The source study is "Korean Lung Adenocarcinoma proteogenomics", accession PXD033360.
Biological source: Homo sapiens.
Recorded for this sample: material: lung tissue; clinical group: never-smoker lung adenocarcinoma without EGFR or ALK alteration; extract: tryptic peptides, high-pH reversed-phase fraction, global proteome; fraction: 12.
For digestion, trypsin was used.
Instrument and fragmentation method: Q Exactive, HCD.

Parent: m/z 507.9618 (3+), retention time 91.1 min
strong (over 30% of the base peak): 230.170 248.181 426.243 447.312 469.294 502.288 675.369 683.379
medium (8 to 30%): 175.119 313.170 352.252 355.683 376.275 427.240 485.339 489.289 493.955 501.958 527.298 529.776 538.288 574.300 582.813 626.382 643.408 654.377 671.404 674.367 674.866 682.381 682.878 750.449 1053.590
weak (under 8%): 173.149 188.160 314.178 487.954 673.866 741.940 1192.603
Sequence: unknown